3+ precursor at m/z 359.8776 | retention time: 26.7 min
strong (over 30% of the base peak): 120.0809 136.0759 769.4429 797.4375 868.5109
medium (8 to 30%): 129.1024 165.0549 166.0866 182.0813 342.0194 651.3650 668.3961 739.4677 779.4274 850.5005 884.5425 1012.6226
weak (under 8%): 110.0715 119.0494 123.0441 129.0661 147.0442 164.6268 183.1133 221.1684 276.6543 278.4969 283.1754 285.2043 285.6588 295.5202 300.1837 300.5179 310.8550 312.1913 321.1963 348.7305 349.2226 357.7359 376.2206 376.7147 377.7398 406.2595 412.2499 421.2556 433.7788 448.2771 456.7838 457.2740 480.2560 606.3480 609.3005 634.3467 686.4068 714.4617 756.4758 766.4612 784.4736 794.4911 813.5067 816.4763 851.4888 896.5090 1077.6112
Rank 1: RKALERSAF
Certainty: 90%
Share of listed intensity explained: 12%
From protein: 3'-5' exoribonuclease HELZ2 (HELZ2, Q9BYK8)
Residues: 1886-1894
Organism: Homo sapiens
Stretches of unproven order: R1-K2, A3-L4
Labelled peaks: imm F = 120.0809, y_1 = 166.0866, y_5 = 609.3005, b_7^2 = 421.2556, b_6^2 = 377.7398, b_7-H2O^2 = 412.2499, b_2 = 285.2043, y_4 = 480.2560

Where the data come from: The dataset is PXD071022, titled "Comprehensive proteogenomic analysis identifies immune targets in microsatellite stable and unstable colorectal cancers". Organism(s): Homo sapiens. Recorded for this sample: material: primary tumor tissue (colon); clinical group: colorectal adenocarcinoma; extract: HLA class I peptides (W6/32 immunoprecipitation). Enzyme field: none; sample not digested. Tandem mass spectra were obtained on Orbitrap Ascend.